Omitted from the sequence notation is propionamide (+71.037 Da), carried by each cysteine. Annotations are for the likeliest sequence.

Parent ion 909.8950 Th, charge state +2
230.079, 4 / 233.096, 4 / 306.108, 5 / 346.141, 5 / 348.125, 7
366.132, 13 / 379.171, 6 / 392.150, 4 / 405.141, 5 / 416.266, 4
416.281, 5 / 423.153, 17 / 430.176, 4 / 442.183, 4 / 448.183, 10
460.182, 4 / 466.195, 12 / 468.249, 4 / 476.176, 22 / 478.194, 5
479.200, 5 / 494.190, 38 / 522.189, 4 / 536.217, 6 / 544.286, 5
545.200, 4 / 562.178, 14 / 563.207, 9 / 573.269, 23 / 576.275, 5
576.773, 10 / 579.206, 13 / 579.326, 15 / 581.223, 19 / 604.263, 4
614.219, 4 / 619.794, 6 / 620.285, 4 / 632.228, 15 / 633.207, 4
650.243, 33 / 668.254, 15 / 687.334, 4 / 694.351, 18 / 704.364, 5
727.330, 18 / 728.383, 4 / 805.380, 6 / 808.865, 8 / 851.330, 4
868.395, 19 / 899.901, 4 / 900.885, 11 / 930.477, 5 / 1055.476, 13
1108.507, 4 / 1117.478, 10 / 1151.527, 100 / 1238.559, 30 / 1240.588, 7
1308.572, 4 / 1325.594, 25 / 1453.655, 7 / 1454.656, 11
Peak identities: b3-H2O (348.13) | b3 (366.13) | b4-H2O (405.14) | y3 (416.27) | b4 (423.15) | a5 (466.20) | b5-H2O (476.18) | b5 (494.19) | b6-H2O (563.21) | y8^2 (576.28) | y4 (579.33) | b6 (581.22) | y9^2 (619.79) | b7-H2O (650.24) | b7 (668.25) | y5 (694.35) | y12^2 (727.33) | y13^2 (808.87) | y6 (868.40) | prec-H2O^2 (900.89) | y8 (1151.53) | y9 (1238.56) | y10-NH3 (1308.57) | y10 (1325.59) | y12 (1453.66) | y12 M+1 (1454.66)
Rank 1: DSYGASSPWCDYQLR
ID confidence: 99%
Modifications: only the fixed ones; Calculated mass: 1817.7679 Da; Mass error: +4.1 ppm; Intensity explained: 66%; Bond coverage: 10 of 14; Protein: Glycogen debranching enzyme (AGL, P35573); Order not shown by the fragments: D1-S2, P8-W9, Q13-R15

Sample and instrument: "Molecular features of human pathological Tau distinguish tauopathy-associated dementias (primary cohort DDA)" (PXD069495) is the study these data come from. Biological source: Homo sapiens. Experimental condition: material: cerebral cortex; clinical group: Alzheimer disease; extract: sarkosyl-insoluble fraction. Protease used: trypsin. What were the spectra measured on? timsTOF Pro.